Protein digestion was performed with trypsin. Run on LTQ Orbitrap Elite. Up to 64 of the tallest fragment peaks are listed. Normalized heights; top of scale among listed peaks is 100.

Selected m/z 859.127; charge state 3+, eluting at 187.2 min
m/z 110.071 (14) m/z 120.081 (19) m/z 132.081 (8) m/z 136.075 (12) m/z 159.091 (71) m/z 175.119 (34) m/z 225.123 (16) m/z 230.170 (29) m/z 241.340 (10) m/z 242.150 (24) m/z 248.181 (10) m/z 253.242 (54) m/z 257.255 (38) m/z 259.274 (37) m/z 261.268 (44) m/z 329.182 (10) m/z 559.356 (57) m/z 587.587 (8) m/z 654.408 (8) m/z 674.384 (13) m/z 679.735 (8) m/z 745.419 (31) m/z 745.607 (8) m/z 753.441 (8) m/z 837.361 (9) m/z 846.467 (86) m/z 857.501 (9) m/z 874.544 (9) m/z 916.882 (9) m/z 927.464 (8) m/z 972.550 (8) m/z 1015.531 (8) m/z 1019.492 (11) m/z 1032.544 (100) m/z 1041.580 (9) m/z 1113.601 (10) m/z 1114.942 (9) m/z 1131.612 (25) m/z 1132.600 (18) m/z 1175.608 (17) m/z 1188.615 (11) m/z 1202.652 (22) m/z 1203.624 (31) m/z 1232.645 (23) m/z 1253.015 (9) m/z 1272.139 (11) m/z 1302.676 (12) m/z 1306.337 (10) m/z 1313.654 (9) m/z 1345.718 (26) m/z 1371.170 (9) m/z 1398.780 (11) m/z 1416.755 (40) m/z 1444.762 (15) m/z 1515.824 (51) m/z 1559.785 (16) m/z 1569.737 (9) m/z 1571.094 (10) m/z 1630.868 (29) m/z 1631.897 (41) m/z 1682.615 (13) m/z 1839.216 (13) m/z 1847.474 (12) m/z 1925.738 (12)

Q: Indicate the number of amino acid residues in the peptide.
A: The peptide has 23 residues.

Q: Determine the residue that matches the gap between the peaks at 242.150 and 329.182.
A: The spacing comes out at 87.032. That corresponds to serine (S), residue mass 87.032.

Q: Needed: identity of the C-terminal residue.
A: R, that is, arginine.

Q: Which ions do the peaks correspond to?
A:
175.119: y1+ +R
559.356: y5+
674.384: y6+ +D
745.419: y7+ +A
846.467: y8+ +T
1032.544: y9+ +W
1131.612: y10+ +V
1202.652: y11+ +A
242.150: b2+ +LQ
329.182: b3+ +S
1444.762: b13+
1113.601: y10-H2O+
1515.824: y14-H2O+
225.123: b2-NH3+
927.464: b8-H2O+
1416.755: a13+
120.081: Imm-F
159.091: Imm-W

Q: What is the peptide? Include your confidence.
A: LQSFSEPRPAFLAVWTADTVALR (prob. 0.99)

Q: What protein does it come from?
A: C1q domain-containing protein (MGAL_10B072756, A0A8B6D0S5), residues 158 to 180 (not unique: other genes encoding it, 2).